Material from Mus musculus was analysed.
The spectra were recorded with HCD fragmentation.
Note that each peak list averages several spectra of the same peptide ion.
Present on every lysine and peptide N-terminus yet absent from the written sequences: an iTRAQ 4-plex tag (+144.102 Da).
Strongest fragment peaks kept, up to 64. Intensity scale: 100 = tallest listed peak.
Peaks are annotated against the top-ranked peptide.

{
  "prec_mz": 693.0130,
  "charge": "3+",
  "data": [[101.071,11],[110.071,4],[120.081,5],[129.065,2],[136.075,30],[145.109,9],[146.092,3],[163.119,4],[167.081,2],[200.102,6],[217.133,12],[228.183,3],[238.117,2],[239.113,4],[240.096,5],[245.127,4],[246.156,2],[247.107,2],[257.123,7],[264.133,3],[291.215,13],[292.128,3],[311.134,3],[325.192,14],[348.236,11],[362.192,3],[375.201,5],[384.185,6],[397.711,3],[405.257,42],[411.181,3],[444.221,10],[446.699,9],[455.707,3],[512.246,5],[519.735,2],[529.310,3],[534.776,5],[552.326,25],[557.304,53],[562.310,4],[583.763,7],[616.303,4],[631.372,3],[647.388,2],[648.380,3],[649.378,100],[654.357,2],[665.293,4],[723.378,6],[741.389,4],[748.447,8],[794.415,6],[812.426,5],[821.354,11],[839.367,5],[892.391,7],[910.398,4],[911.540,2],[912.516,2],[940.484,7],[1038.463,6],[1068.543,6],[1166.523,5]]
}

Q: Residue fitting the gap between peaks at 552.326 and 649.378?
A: That is a gap of 97.052, so it matches proline (P) (residue mass 97.053).

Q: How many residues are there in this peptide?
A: 16 residues long.

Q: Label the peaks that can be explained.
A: 101.07 -> imm Q; 120.08 -> imm F; 136.08 -> imm Y; 145.11 -> whole tag; 200.10 -> internal AQ; 217.13 -> internal PF-28; 245.13 -> internal PF; 246.16 -> b1; 257.12 -> internal QQ; 264.13 -> internal QY-28; 291.22 -> y1; 292.13 -> internal QY; 325.19 -> y5^2; 348.24 -> y2; 375.20 -> b2; 384.19 -> internal PSAQ; 405.26 -> y3; 444.22 -> b3-98; 512.25 -> internal PSAQQ; 552.33 -> y4; 557.30 -> b4-98; 649.38 -> y5; 654.36 -> b5-98; 741.39 -> b6-98; 748.45 -> y6; 812.43 -> b7-98; 821.35 -> b6-18; 839.37 -> b6; 892.39 -> b7-18; 910.40 -> b7; 940.48 -> b8-98; 1038.46 -> b8; 1068.54 -> b9-98; 1166.52 -> b9

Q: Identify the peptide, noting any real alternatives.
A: TES[+79.9663]LPSAQQYVPFGGK (near certain, 99%)

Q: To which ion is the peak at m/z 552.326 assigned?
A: Peak m/z 552.326 -> y4: the last 4 residues (FGGK), charge 1+.

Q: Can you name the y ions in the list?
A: y1, y2, y3, y4, y5 and y6.